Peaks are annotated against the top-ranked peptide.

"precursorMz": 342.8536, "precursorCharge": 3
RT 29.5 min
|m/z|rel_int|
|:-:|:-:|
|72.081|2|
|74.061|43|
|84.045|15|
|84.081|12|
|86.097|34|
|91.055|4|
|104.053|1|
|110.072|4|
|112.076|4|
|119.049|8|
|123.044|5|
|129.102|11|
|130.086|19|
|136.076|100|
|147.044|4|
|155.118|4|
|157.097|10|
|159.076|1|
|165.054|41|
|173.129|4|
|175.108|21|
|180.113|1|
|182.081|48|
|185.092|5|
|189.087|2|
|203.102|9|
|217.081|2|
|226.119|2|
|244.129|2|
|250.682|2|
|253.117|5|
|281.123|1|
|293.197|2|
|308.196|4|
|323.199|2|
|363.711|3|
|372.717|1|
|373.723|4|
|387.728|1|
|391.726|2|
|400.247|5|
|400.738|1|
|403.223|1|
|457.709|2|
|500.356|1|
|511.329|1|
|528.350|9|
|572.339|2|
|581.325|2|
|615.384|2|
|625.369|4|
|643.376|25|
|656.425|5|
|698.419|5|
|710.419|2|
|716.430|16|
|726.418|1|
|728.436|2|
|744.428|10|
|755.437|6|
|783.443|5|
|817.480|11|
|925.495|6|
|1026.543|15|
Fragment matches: 182.08 y1; 253.12 y2; 581.33 y5; 925.50 y8; 203.10 b2; 387.73 b7++; 185.09 b2-H2O; 74.06 a1; 175.11 a2; 1026.54 p; 189.09 internal-TD-CO; 217.08 internal-TD; 244.13 internal-DK; 84.08 imm. K-NH3; 86.10 imm. L/I; 136.08 imm. Y
What it could be:
1. TTDKKSLAY | 90%
2. KDASKITTY | 5%
The evidence is split between these peptides.
Modifications: none
Theoretical neutral mass: 1025.5393 Da
Error: -0.3 ppm
Intensity explained: 53%
Protein: Serine/threonine-protein kinase N2 (PKN2, Q16513)
Protein positions: 73-81
Order not fixed by the main ion series: D3-K4, K5-L7

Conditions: The material is from Homo sapiens. Sample conditions: extract: MHC class I immunoprecipitated peptides. Undigested sample; no protease applied. Spectra from orbitrap.